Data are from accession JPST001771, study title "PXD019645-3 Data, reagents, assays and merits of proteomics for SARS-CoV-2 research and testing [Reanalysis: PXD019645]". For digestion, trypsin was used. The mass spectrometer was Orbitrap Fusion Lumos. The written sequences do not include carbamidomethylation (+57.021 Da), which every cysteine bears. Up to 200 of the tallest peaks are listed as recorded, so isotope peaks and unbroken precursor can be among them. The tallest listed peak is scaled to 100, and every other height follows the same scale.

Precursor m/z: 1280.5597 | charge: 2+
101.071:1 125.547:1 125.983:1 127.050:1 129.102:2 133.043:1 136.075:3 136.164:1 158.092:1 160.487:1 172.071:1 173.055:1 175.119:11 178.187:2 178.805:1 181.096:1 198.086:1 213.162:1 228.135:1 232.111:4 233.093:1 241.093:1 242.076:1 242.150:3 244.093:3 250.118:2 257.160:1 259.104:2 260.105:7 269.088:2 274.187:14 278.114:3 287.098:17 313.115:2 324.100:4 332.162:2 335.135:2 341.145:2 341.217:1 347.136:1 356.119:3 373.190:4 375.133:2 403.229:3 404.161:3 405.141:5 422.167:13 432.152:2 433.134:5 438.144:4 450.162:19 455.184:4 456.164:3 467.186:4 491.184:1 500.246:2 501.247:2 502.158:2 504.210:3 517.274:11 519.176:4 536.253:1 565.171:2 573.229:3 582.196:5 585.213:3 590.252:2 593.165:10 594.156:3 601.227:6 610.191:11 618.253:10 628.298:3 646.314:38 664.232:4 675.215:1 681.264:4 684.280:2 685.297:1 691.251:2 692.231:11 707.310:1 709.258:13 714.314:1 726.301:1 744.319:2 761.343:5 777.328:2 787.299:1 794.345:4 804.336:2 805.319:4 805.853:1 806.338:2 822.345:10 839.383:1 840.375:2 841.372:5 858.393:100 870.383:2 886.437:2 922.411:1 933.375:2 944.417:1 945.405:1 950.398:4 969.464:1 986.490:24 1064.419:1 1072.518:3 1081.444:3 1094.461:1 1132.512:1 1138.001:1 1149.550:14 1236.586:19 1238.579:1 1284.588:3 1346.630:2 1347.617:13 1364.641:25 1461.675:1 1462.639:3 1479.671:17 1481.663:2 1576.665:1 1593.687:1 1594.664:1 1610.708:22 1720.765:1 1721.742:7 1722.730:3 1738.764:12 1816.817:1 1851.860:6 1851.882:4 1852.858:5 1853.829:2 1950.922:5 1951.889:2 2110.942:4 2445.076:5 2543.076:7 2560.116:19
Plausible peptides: {"NGNYCVLQMDQSYKPDENEVR as its M+1 isotope": "probable, 90%"}
Mods: only the fixed ones | Calculated monoisotopic mass: 2558.1166 Da | Explained intensity: 60%
Peak annotations: 101.071 imm(Q), 133.043 imm(C(cam)), 136.075 imm(Y), 158.092 y1-NH3+, 172.071 b2+, 175.119 y1+, 232.111 CV-CO internal, 242.150 LQ internal, 244.093 DQ internal, 250.118 NY-CO internal, 257.160 y2-NH3+, 260.105 CV internal, 269.088 b3-NH3+, 274.187 y2+, 278.114 NY internal, 324.100 YC internal, 335.135 GNY internal, 341.217 VLQ internal, 373.190 CVL internal, 375.133 QMD internal, 403.229 y3+, 432.152 b4-NH3+, 438.144 NYC internal, 500.246 y4-NH3+, 501.247 CVLQ internal, 517.274 y4+, 536.253 YCVL internal, 585.213 PDENE internal, 628.298 y5-H2O+, 646.314 y5+, 684.280 PDENEV internal, 691.251 b6-NH3+, 744.319 y6-NH3+, 761.343 y6+, 804.336 b7-NH3+, 805.853 y13++, 841.372 y7-NH3+, 858.393 y7+, 969.464 y8-NH3+, 986.490 y8+, 1149.550 y9+, 1236.586 y10+, 1346.630 y11-H2O+, 1347.617 y11-NH3+, 1364.641 y11+, 1462.639 y12-NH3+, 1479.671 y12+, 1593.687 y13-NH3+, 1610.708 y13+, 1720.765 y14-H2O+, 1721.742 y14-NH3+, 1738.764 y14+, 1851.860 y15+, 1852.858 y15+ iso1, 1950.922 y16+, 2110.942 y17+, 2445.076 y20+